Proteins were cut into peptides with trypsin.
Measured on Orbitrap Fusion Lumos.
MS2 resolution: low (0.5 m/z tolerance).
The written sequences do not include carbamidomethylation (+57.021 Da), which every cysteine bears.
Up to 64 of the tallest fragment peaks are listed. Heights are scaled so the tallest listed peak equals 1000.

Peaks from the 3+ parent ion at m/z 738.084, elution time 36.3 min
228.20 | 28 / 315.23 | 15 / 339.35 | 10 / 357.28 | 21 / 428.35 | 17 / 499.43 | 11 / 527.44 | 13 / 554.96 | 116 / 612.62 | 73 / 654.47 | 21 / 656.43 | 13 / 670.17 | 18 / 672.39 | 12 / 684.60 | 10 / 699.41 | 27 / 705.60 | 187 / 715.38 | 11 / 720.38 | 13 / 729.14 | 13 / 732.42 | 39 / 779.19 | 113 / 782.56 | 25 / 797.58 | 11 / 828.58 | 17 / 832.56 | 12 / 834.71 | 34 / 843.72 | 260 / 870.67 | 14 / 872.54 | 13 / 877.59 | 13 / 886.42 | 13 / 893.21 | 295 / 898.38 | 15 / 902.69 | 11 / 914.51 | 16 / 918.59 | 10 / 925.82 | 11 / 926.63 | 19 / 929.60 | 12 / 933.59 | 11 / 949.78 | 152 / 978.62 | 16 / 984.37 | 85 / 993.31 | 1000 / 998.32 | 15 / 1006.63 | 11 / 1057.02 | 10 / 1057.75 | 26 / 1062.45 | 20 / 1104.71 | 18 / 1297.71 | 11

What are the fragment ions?
654.47 y6, 782.56 y7, 554.96 y10²⁺, 612.62 y11²⁺, 705.60 y13²⁺, 779.19 y14²⁺, 843.72 y15²⁺, 893.21 y16²⁺, 949.78 y17²⁺, 993.31 y18²⁺, 228.20 b2, 834.71 y15-H2O²⁺, 984.37 y18-H2O²⁺, 732.42 p-H2O³⁺

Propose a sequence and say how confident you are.
VKSLVEFADDIGRQPVLLGR - 99%

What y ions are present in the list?
y6, y7, y10, y11, y13, y14, y15, y16, y17 and y18.